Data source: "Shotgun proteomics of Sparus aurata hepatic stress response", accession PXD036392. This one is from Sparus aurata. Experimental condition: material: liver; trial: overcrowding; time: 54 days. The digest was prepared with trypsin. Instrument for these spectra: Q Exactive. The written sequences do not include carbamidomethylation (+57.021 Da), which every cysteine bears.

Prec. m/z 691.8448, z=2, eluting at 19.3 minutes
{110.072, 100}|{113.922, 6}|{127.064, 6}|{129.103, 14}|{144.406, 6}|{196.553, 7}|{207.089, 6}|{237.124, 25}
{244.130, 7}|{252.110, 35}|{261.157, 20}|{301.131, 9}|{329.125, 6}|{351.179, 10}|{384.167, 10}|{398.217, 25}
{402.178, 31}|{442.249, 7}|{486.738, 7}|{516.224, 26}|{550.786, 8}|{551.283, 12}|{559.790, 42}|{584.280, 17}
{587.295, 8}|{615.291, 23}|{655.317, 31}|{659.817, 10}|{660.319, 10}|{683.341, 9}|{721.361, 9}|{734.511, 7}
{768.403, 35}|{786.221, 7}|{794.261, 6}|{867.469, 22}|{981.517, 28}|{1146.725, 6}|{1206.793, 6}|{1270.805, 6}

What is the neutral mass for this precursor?
Neutral mass = 2 × (m/z − 1.00728) = 1381.675 Da.

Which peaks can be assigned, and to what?
261.16 is y2, 398.22 is y3, 584.28 is y5, 655.32 is y6, 768.40 is y7, 867.47 is y8, 981.52 is y9, 559.79 is y10++, 402.18 is b3, 516.22 is b4, 615.29 is b5, 129.10 is y1-H2O, 244.13 is y2-NH3, 550.79 is y10-H2O++, 551.28 is y10-NH3++, 384.17 is b3-H2O, 237.12 is a2, 587.30 is a5, 683.34 is parent-NH3++, 252.11 is internal-HN, 301.13 is internal-YH, 351.18 is internal-HNV, 110.07 is Imm-H

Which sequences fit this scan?
TYHNVIAGEHNK
Confidence: 0.99